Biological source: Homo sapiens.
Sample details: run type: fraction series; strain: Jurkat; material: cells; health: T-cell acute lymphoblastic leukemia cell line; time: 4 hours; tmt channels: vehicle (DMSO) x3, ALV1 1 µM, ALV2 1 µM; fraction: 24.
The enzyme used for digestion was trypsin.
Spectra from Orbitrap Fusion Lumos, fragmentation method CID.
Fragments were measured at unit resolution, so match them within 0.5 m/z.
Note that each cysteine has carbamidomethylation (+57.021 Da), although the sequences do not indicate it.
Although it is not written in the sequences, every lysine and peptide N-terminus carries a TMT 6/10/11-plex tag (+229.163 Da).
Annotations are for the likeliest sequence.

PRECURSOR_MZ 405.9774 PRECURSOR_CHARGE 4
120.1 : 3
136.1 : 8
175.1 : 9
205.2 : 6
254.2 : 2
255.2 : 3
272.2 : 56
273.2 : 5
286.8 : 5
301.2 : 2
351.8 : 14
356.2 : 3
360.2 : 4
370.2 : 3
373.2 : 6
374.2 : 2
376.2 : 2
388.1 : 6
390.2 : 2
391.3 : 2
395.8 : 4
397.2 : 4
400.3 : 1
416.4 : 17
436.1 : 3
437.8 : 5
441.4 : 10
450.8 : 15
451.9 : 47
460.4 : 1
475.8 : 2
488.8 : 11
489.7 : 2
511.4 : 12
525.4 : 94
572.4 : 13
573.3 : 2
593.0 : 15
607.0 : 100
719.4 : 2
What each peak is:
607.0,b6^2+
525.4,b5^2+
272.2,y2
451.9,b4^2+
416.4,b3^2+
450.8,b7^3+
351.8,b2^2+ or y5-NH3^2+
572.4,y4
175.1,y1
136.1,imm Y
205.2,y3^2+
286.8,y4^2+
395.8,y6^2+
360.2,y5^2+
120.1,imm F
255.2,y2-NH3
254.2,y2-H2O
573.3,y4 M+1
719.4,y5
Candidate peptides:
- KDEAFYHPR: 99%
Formula: C69[13C]8H115N17[15N]2O19
Calculated monoisotopic mass: 1619.8826 Da
Precursor mass error: -1.3 ppm
Share of listed intensity explained: 80%
Cleavages seen: 6 of 8
Precursor neutral mass: 1619.880 Da